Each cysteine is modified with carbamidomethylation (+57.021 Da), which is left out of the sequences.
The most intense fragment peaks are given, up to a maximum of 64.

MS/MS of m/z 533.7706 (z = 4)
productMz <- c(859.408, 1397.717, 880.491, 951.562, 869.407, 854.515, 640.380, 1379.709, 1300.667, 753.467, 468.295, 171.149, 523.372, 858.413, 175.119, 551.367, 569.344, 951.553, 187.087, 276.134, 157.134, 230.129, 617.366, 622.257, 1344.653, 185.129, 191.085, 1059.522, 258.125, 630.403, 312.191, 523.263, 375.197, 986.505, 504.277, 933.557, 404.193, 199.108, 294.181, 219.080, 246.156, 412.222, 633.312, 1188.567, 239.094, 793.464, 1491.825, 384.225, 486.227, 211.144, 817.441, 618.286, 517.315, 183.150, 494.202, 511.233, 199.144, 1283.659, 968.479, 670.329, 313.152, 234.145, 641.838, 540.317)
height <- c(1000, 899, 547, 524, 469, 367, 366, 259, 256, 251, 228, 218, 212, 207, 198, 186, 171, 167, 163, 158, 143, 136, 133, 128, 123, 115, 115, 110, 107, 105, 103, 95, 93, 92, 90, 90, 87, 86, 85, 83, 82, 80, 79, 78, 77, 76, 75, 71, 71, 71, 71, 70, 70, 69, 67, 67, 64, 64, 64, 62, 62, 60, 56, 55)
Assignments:
234.145: y2 +SK
858.413: y7
986.505: y8 +K
1300.667: y12
1397.717: y13 +P
504.277: y14+++ +L
219.080: b2 +SM
494.202: b4 +FQ
641.838: y12-H2O++
1379.709: y13-H2O
191.085: a2
313.152: int PGTG
404.193: int FQQ
412.222: int PGTGV
540.317: int PGTGVK
Match: SMFQQLPGTGVKPDQFHSK
Conf.: good, 90%
Intensity explained: 23%
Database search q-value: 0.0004

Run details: Sample source (organism): Enterobacter cloacae. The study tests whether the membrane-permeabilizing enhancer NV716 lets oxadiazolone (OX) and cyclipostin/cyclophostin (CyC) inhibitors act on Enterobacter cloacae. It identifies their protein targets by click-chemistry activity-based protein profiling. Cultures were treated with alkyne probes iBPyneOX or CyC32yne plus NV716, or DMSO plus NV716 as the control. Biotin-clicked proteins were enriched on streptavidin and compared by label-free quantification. Recorded for this sample: strain: ATCC 23355; material: cell lysate; extract: streptavidin enrichment of click-labelled proteins. For digestion, trypsin was used. MS instrument: Q Exactive Plus. The peak lists were processed by MaxQuant, which moves fragments of known charge to their 1+ m/z.